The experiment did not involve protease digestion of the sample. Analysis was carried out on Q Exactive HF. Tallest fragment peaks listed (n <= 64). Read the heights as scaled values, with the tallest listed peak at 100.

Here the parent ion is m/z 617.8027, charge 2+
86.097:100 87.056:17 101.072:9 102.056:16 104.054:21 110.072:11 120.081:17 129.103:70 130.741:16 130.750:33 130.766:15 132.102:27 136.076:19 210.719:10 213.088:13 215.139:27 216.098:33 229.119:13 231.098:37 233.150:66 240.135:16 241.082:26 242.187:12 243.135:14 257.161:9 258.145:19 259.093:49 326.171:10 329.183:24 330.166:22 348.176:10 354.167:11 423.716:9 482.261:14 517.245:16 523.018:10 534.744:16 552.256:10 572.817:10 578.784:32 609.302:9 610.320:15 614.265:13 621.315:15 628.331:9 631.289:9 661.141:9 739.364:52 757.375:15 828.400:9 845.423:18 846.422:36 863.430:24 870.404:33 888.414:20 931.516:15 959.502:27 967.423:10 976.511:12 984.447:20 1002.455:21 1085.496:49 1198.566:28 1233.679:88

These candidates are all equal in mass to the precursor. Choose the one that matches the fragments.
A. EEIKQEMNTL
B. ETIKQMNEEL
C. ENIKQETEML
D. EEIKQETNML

It's A: EEIKQEMNTL.

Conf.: secure, 99%
Peak assignments: immonium L/I = 86.097, immonium N = 87.056, immonium Q = 101.072, a1 = 102.056, immonium M = 104.054, y1 = 132.102, y2-18 = 215.139, internal NT = 216.098, a2 = 231.098, y2 = 233.150, b2-18 = 241.082, internal IK = 242.187, internal EI = 243.135, internal KQ = 257.161, b2 = 259.093, y3-18 = 329.183, y3-17 = 330.166, b3-18 = 354.167, b4-18 = 482.261, internal KQEM = 517.245, b9^2+ = 552.256, b5-18 = 610.320, b5 = 628.331, b6-18 = 739.364, b6 = 757.375, y7-18 = 845.423, y7 = 863.430, b7-18 = 870.404, b7 = 888.414, y8 = 976.511, b8-18 = 984.447, b8 = 1002.455, b9-18 = 1085.496